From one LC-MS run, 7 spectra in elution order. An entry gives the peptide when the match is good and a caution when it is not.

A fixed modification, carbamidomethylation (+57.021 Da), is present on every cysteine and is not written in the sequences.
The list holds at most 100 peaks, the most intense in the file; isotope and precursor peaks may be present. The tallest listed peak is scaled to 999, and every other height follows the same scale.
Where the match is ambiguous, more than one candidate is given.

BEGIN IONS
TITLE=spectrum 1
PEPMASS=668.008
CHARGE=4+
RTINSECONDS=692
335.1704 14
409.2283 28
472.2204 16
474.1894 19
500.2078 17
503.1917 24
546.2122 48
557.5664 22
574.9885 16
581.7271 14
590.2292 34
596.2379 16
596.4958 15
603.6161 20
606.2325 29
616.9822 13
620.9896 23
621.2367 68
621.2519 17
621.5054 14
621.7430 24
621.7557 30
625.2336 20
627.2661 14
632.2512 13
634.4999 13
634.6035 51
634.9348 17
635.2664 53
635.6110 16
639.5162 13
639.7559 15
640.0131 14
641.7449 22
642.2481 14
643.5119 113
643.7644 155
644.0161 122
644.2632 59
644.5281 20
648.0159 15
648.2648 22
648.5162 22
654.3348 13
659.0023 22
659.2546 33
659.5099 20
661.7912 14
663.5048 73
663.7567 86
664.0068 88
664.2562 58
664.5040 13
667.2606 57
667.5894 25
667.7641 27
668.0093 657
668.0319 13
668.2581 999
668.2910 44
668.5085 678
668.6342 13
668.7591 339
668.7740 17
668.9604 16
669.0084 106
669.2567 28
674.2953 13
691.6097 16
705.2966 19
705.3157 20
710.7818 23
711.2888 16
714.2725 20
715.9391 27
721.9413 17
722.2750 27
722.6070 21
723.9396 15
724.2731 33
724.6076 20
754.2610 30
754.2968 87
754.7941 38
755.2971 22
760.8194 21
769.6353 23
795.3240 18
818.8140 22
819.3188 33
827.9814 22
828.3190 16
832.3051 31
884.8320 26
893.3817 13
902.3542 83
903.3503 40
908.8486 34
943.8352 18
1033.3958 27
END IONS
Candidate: STSSHGTDEMESSSY(+79.97)RDRS(+79.97)PHR
Estimated probability: 55%
Could also be: STSSHGTDEMESSS(+79.97)YRDRS(+79.97)PHR (confidence 10%); STSSHGTDEMESSS(+79.97)Y(+79.97)RDRSPHR (confidence 10%); STSSHGTDEMESS(+79.97)SYRDRS(+79.97)PHR (confidence 5%); something unlisted (confidence 20%)
The fragments leave the site open.
Measured neutral mass: 2668.003 Da
Assignments (best match):
668.2581 p^4 13C
668.5085 p^4 13C2
668.0093 p^4
668.7591 p^4 13C3
643.7644 p-H3PO4^4 13C
644.0161 p-H3PO4^4 13C2
643.5119 p-H3PO4^4
664.0068 p-NH3^4 13C
754.2968 y11^2
663.7567 p-NH3^4
902.3542 b9
663.5048 p-H2O^4
644.2632 p-H3PO4^4 13C3
664.2562 p-NH3^4 13C2
546.2122 y12^3
903.3503 b9 13C
754.7941 y11^2 13C
819.3188 y12^2 13C
724.2731 y17^3 13C
832.3051 b21^3
754.2610 b19^3
409.2283 y3
1033.3958 b10
503.1917 y11^3
769.6353 y18^3
620.9896 y20^4
710.7818 y10^2
755.2971 y11^2 13C2
818.8140 y12^2
625.2336 b12^2
705.3157 y11-H3PO4^2
724.6076 y17^3 13C2
474.1894 y10^3
500.2078 b5
711.2888 y10^2 13C
723.9396 y17^3
661.7912 y10-H3PO4^2
581.7271 b11^2
664.5040 p-NH3^4 13C3

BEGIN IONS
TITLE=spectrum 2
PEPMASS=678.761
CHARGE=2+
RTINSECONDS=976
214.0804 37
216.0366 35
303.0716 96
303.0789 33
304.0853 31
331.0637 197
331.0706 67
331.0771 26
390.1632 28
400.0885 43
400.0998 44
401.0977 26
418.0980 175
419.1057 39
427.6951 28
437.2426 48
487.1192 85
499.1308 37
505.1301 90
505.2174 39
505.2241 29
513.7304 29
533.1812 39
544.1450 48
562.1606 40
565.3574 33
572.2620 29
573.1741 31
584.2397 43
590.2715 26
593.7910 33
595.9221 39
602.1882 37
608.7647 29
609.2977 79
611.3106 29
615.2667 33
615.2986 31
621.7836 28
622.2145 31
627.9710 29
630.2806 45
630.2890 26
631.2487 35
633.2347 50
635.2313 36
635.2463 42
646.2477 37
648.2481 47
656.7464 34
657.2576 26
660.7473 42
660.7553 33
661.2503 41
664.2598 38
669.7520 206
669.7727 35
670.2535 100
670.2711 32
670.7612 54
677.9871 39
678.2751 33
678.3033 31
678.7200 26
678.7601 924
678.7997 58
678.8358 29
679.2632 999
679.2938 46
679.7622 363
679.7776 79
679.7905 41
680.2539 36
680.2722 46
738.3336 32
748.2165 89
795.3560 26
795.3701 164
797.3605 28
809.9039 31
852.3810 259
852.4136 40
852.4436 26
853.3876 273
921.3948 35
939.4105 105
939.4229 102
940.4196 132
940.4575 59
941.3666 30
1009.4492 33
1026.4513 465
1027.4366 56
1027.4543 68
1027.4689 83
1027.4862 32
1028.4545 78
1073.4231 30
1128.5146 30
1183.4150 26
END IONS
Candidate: SY(+79.97)SSGGEDGYVR
Estimated probability: 99%
Could also be: -
Cleavages seen: 8 of 11 | Measured neutral mass: 1355.507 Da
Assignments:
679.2632 p^2 13C
678.7601 p^2
1026.4513 y10
679.7622 p^2 13C2
853.3876 y8 13C
852.3810 y8
669.7520 p-H2O^2
418.0980 b3
795.3701 y7
939.4105 y9
670.2535 p-H2O^2 13C
303.0716 a2
505.1301 b4
748.2165 b7
487.1192 b4-H2O
609.2977 y5
1028.4545 y10 13C2
1027.4543 y10 13C
331.0706 b2
670.7612 p-H2O^2 13C2
437.2426 y3
544.1450 b5-H2O
400.0885 b3-H2O
635.2463 y11^2
562.1606 b5
505.2174 y10-NH3^2
419.1057 b3 13C
921.3948 y9-H2O
738.3336 y6
513.7304 y10^2

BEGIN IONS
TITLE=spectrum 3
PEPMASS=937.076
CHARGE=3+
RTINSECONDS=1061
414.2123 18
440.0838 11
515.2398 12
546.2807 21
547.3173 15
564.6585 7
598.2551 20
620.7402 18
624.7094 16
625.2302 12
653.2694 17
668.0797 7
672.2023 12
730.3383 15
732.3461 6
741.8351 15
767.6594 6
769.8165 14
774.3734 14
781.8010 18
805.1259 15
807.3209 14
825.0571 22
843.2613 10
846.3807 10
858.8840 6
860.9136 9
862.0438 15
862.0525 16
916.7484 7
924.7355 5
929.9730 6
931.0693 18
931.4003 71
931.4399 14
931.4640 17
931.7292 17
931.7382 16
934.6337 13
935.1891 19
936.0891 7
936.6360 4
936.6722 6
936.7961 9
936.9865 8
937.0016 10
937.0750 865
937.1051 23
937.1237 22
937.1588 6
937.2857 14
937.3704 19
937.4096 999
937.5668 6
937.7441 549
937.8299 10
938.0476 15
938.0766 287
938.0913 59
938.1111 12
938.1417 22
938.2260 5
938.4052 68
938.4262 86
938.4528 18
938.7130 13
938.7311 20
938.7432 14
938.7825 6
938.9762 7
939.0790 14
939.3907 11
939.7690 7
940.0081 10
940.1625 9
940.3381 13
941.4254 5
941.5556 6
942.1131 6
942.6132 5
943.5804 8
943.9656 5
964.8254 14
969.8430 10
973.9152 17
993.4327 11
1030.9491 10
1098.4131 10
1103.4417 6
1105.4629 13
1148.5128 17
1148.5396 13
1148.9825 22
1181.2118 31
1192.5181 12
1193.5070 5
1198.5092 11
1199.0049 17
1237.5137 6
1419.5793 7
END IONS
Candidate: LDGQTPHDERQDSINAY(+79.97)NEPNSTK
Estimated probability: 90%
Could also be: -
Cleavages seen: 6 of 23 | Measured neutral mass: 2808.206 Da
Assignments:
937.0750 p^3
931.4003 p-NH3^3
546.2807 y5
931.0693 p-H2O^3
1199.0049 y20^2 13C
931.7292 p-NH3^3 13C
515.2398 b5
1198.5092 y20^2
993.4327 b9
1030.9491 y17^2
846.3807 b8-H2O
1103.4417 y9
732.3461 b7-NH3

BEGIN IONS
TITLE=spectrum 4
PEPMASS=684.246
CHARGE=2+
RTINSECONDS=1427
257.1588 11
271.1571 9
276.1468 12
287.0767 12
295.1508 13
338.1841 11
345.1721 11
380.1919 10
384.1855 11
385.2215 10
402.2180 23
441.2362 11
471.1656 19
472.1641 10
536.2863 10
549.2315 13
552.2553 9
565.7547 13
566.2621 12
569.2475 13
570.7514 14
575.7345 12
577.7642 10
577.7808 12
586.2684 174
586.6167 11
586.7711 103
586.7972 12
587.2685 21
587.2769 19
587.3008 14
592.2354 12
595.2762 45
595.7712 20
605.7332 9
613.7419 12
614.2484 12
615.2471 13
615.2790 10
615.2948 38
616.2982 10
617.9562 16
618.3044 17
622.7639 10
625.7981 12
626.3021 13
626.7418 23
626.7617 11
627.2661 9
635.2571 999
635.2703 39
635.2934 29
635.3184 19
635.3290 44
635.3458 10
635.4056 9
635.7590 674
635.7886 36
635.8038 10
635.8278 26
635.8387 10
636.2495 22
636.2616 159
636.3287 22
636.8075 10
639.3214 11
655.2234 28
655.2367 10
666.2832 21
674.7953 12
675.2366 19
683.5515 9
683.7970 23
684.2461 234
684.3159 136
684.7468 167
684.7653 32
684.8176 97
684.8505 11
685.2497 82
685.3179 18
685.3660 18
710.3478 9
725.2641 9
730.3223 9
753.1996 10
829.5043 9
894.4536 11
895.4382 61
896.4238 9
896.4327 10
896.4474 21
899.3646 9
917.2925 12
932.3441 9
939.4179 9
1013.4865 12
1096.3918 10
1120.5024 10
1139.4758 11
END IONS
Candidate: S(+79.97)RS(+79.97)FDYNYR
Estimated probability: 90%
Could also be: -
Cleavages seen: 3 of 8 | Measured neutral mass: 1366.477 Da
Assignments:
635.2571 p-H3PO4^2
684.2461 p^2
684.7468 p^2 13C
615.2948 y4
655.2234 b5-H3PO4
675.2366 p-H2O^2
592.2354 y8-NH3^2
338.1841 y2
753.1996 b5
616.2982 y4 13C
730.3223 y5
932.3441 b7-H3PO4

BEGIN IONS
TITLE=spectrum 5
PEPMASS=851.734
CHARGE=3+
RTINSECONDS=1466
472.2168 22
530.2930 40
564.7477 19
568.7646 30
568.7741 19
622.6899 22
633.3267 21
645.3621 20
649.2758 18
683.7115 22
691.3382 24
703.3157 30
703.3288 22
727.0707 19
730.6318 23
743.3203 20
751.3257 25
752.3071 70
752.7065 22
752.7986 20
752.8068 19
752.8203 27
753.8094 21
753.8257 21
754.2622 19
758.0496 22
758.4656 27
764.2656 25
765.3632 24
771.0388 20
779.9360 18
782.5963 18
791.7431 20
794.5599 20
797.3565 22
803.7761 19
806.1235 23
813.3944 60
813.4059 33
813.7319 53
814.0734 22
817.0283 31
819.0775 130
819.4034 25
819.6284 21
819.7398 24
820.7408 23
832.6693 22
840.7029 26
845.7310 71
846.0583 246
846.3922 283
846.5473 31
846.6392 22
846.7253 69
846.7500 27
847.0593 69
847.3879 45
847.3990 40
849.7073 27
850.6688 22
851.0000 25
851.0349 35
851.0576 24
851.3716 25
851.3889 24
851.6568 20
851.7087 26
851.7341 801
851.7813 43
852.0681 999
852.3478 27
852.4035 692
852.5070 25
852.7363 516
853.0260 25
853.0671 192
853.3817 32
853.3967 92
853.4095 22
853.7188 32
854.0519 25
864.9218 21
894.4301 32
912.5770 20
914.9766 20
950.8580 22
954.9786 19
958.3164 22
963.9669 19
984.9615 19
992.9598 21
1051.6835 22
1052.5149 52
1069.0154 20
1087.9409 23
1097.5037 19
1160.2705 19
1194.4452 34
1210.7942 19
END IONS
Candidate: QSQQPM(+15.99)KPIS(+79.97)PVKDPVS(+79.97)PASQK
Estimated probability: 45%
Could also be: something unlisted (confidence 55%)
Measured neutral mass: 2552.180 Da
Assignments:
852.0681 p^3 13C
851.7341 p^3
852.4035 p^3 13C2
852.7363 p^3 13C3
846.3922 p-NH3^3 13C
846.0583 p-NH3^3
819.0775 p-H3PO4^3
845.7310 p-H2O^3
846.7253 p-NH3^3 13C2
847.0593 p-NH3^3 13C3
530.2930 y5
472.2168 b4
992.9598 y17^2
568.7741 y10^2

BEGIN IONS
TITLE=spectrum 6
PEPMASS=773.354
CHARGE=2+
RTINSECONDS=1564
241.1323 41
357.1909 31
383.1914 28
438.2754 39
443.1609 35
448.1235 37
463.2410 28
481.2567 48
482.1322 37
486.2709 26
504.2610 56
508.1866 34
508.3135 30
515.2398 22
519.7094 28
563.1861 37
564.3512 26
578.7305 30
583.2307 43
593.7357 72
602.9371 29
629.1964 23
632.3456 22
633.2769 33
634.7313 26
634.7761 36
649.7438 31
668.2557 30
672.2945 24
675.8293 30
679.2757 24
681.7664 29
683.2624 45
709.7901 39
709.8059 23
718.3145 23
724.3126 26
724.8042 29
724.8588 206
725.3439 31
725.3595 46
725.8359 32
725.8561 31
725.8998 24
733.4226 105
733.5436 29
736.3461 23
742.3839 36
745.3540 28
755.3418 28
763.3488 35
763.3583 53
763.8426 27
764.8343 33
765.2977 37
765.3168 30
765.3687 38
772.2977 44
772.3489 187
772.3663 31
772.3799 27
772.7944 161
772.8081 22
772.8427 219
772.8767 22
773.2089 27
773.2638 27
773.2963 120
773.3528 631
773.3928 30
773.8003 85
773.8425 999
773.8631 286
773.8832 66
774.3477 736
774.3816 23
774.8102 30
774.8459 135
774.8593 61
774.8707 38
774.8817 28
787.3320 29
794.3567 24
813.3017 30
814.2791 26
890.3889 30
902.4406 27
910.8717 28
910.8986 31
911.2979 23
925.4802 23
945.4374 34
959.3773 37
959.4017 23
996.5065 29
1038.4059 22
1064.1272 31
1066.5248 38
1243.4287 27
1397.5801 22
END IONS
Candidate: KGPDGY(+79.97)DPQFITK
Estimated probability: 60%
Could also be: something unlisted (confidence 40%)
Measured neutral mass: 1544.693 Da
Assignments:
773.3528 p^2
733.4226 y6
764.8343 p-NH3^2
508.3135 y4
519.7094 b9^2
672.2945 y11-NH3^2
1038.4059 b9

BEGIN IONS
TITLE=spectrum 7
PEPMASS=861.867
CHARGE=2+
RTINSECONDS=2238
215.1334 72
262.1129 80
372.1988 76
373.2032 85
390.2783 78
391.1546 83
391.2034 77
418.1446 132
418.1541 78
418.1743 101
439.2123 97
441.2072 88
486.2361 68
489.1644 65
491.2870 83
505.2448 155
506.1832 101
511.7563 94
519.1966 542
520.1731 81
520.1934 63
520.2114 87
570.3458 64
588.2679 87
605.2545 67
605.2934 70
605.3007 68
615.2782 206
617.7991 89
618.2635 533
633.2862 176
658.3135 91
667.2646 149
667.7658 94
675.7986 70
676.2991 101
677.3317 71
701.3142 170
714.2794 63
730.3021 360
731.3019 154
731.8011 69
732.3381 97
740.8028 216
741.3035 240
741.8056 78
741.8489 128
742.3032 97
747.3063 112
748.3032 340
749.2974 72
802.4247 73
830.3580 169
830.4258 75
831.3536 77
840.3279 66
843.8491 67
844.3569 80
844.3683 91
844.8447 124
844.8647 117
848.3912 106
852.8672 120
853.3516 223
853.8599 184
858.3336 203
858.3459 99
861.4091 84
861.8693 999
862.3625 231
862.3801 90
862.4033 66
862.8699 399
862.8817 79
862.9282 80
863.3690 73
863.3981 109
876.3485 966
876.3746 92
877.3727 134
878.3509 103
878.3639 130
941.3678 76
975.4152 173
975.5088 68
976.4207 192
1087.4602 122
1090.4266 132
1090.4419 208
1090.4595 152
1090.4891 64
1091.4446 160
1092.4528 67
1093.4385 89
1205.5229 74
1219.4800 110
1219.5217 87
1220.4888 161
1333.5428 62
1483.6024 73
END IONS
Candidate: ELFNEDVEEVTY(+79.97)R
Estimated probability: 99%
Could also be: -
Cleavages seen: 10 of 12 | Measured neutral mass: 1721.719 Da
Assignments:
861.8693 p^2
876.3485 y6
519.1966 y3
618.2635 y4
730.3021 b6-H2O
748.3032 b6
741.3035 y11^2 13C
853.3516 p-NH3^2
740.8028 y11^2
1090.4419 y8
615.2782 b5-H2O
858.3336 y6-H2O
976.4207 b8
853.8599 p-NH3^2 13C
633.2862 b5
975.4152 y7
830.3580 b7-NH3
1220.4888 y9 13C
1091.4446 y8 13C
731.3019 b6-H2O 13C
667.2646 y10^2
418.1446 y2
1087.4602 b9-H2O
852.8672 p-H2O^2
747.3063 y5
1219.4800 y9
506.1832 internal FNED
742.3032 y11^2 13C3
667.7658 y10^2 13C
741.8056 y11^2 13C2
605.2934 a5
486.2361 b4-H2O
1092.4528 y8 13C2
1333.5428 y10

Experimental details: Sample origin: Homo sapiens. Sample conditions: strain: HEK293T; material: cell lysate; extract: TiO2 phosphopeptide enrichment. The protease used was trypsin.